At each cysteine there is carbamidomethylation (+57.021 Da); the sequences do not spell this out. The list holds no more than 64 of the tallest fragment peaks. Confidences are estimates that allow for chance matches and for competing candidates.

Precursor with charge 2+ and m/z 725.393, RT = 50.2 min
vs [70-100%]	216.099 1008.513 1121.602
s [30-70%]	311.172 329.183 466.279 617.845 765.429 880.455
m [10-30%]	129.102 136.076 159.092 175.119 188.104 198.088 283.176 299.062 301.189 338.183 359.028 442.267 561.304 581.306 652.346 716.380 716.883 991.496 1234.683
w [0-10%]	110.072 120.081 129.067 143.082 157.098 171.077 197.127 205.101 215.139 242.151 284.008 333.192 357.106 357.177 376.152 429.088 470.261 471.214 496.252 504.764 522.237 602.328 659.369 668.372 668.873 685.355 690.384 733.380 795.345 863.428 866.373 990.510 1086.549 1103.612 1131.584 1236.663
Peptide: NTLLQDLADKYR
Reliability: secure, 99%
PTMs: none; Formula: C63H104N18O21; Monoisotopic mass: 1448.7623 Da; Matched intensity: 85%; Bond coverage: 11 of 11; From protein: E3 ubiquitin-protein ligase RNF135 (RNF135, Q8IUD6); Protein positions: 75-86; Taxon: Homo sapiens; Precursor neutral mass: 1448.771 Da
Assigned peaks: 136.076 immonium Y; 175.119 y1; 188.104 a2; 197.127 int(TL-H2O); 198.088 b2-H2O; 215.139 int(TL); 216.099 b2; 242.151 int(LQ); 301.189 a3; 311.172 b3-H2O; 329.183 b3; 338.183 y2; 357.177 int(LQD); 442.267 b4; 466.279 y3; 470.261 int(LLQD); 496.252 y8-NH3++; 504.764 y8++; 561.304 y9++; 581.306 y4; 617.845 y10++; 652.346 y5; 659.369 y11-H2O++; 668.372 y11++; 668.873 y11++ iso1; 685.355 b6; 716.380 parent-H2O++; 716.883 parent-NH3++; 765.429 y6; 863.428 y7-NH3; 880.455 y7; 990.510 y8-H2O; 991.496 y8-NH3; 1008.513 y8; 1121.602 y9; 1234.683 y10

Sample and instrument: The biological source of the sample is Homo sapiens. Enzyme used for proteolysis: trypsin. Note that fragmentation was by HCD.